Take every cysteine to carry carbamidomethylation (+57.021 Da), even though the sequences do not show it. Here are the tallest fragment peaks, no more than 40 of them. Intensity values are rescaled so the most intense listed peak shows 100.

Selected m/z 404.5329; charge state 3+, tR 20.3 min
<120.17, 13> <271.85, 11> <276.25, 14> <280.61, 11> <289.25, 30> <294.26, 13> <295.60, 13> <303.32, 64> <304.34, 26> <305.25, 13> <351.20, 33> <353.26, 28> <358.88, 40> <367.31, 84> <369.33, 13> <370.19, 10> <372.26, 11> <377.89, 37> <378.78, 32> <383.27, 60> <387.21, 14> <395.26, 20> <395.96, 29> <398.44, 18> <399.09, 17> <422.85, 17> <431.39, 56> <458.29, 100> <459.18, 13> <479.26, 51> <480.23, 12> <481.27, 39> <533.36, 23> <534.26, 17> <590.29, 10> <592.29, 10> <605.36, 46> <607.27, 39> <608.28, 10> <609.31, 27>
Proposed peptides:
- RN(deam)SVFQQGM(ox)K, 95%
Elemental formula: C50H82N16O17S | Theoretical neutral mass: 1210.5765 Da | Error: +0.3 ppm | Explained intensity: 54%
Fragment annotation: 120.17 imm F; 294.26 y2; 303.32 b5(2+); 351.20 y3; 367.31 b6(2+); 377.89 y6(2+); 431.39 b7(2+); 458.29 b4; 459.18 b4 13C; 479.26 y4; 480.23 y4 13C; 533.36 b9(2+); 590.29 y5-17; 605.36 b5; 607.27 y5; 608.28 y5 13C

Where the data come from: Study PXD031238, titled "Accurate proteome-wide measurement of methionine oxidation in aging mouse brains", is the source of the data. The specimen is from Mus musculus. Conditions of this sample: strain: C57BL/6; material: brain cortex. enzyme=trypsin. For these measurements the instrument was Orbitrap Fusion Lumos and fragmentation was done by CID. Expect fragment mass errors of up to 0.5 m/z.